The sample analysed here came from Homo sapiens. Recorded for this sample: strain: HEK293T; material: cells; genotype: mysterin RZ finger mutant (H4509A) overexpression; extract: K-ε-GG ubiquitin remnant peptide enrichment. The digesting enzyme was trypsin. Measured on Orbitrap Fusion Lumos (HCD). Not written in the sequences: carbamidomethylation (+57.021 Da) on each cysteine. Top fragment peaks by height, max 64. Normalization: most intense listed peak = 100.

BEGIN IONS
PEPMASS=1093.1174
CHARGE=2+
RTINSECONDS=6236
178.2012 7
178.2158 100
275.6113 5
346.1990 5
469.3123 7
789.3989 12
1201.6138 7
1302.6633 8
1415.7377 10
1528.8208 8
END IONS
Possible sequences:
#1 STLLK(+114.04)LLTGELLPTDGMIR	0.90
PTMs: a diglycine remnant of ubiquitin on K5
Molecular formula: C96H169N25O30S
Calculated monoisotopic mass: 2184.2188 Da
Precursor mass error: +0.7 ppm
Bonds covered: 5 of 18
Species: Homo sapiens
Precursor neutral mass: 2184.220 Da
Residues the ladder does not order: S1-K5, G9-L12, P13-R19
Fragment assignments:
469.31 int(LLK(+114.04))
789.40 y7
1201.61 y11
1302.66 y12
1415.74 y13
1528.82 y14